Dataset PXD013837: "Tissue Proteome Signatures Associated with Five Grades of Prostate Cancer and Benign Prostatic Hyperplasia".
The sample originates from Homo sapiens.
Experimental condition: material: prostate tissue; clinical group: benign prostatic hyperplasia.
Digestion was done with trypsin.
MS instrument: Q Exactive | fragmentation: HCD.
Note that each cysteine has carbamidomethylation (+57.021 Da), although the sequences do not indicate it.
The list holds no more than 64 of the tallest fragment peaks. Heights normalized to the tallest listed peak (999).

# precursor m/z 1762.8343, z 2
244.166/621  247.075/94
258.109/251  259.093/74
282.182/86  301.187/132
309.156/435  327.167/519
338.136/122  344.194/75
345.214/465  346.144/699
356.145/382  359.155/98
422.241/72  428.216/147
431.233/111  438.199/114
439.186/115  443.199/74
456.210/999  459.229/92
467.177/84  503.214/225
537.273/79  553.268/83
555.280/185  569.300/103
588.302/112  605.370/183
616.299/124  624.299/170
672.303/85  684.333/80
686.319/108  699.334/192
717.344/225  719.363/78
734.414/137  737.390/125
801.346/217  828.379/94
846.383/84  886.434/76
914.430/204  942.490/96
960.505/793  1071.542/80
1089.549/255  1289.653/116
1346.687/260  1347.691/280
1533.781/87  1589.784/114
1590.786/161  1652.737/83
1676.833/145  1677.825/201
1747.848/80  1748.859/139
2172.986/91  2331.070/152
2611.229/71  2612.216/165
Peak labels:
mz,ion
456.210,internal-PTQE
960.505,y(8)
346.144,b(3)
244.166,y(2)
327.167,internal-PTQ
345.214,y(3)
309.156,internal-PTQ-H2O
356.145,internal-EPE
1347.691,y(12) M+1
1346.687,y(12)
1089.549,y(9)
503.214,internal-PEEF
717.344,internal-PEEFLT
914.430,b(8)
1677.825,y(15) M+1
605.370,y(5)
624.299,internal-PTQEPA
2612.216,y(24) M+1
1590.786,y(14) M+1
1676.833,y(15)
1748.859,y(16) M+1
734.414,y(6)
616.299,internal-PEEFL
338.136,internal-EPE-H2O
1289.653,y(11)
1589.784,y(14)
431.233,a(4)
359.155,internal-TQE
942.490,y(8)-H2O
459.229,b(4)
282.182,internal-PAL
1071.542,y(9)-H2O
1747.848,y(16)
886.434,a(8)
2611.229,y(24)
Ranking:
1. VMDLPTQEPALGTTCYASGWGSIEPEEFLTPK [fairly confident, 90%]
Modifications: only the fixed ones
Chemical formula: C157H238N36O52S2
Calculated mass: 3523.6527 Da
Mass error: +0.4 ppm
Explained intensity: 73%
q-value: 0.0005
Source protein: Prostate-specific antigen (KLK3, P07288)
Precursor neutral mass: 3523.654 Da
Order not shown by the fragments: V1-D3, P5-E8, P9-Y16, G19-W20, S22-I23, P25-E26, F28-L29, P31-K32